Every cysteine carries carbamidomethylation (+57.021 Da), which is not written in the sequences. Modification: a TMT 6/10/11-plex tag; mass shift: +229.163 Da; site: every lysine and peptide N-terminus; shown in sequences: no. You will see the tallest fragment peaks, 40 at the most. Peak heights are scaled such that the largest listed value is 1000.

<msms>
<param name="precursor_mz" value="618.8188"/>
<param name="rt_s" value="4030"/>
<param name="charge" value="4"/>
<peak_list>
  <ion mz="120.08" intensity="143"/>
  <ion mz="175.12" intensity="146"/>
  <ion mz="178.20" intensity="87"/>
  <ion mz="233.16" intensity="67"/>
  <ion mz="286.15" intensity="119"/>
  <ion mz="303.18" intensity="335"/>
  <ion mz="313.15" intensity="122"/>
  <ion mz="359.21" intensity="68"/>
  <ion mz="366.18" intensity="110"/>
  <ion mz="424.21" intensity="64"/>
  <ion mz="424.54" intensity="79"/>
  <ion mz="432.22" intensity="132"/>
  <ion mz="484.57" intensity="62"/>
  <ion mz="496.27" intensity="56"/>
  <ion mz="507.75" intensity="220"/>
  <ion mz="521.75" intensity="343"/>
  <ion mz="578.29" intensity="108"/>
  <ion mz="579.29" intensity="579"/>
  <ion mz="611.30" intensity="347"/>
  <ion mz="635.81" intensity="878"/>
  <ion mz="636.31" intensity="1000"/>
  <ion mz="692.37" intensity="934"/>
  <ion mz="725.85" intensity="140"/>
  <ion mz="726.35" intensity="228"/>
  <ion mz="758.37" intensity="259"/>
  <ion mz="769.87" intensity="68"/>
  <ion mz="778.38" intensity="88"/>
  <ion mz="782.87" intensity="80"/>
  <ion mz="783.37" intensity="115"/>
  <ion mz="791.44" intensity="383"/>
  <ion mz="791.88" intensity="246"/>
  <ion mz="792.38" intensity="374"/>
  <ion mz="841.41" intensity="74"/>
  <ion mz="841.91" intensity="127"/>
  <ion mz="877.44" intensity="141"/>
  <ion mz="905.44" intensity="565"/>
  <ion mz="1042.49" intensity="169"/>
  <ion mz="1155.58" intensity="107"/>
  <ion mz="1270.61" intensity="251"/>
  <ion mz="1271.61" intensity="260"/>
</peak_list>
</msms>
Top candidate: EHDFFHLDPTNVVLFEQR
ID confidence: firm
PTMs: only the fixed ones
Elemental formula: C111[13C]4H167N28[15N]O32
Share of listed intensity explained: 94%
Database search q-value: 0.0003
Order not shown by the fragments: P9-N11
What each peak is:
175.12 → y1
303.18 → y2
432.22 → y3
579.29 → y4
692.37 → y5
791.44 → y6
359.21 → b1
496.27 → b2
611.30 → b3
758.37 → b4
905.44 → b5
1042.49 → b6
521.75 → b6++
1155.58 → b7
578.29 → b7++
1270.61 → b8
635.81 → b8++
424.21 → b8+++
791.88 → b11++
841.41 → b12++
286.15 → y2-NH3
725.85 → b10-H2O++
782.87 → b11-H2O++
877.44 → a5
313.15 → int PTN
366.18 → int HLD
120.08 → imm F
424.54 → b8+++ iso1
636.31 → b8++ iso1
726.35 → b10-H2O++ iso1
783.37 → b11-H2O++ iso1
792.38 → b11++ iso1
841.91 → b12++ iso1
1271.61 → b8 iso1

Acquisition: The sample was sourced from Mus musculus. Conditions of this sample: run type: fraction series; material: liver; genotype: Hlcs floxed; time: 24 h fasted; tmt mix: eGFP-injected control and iCre-injected Hlcs liver knockout; fraction: 3. Cleavage enzyme: trypsin. Recorded with HCD fragmentation (instrument: Orbitrap Fusion Lumos).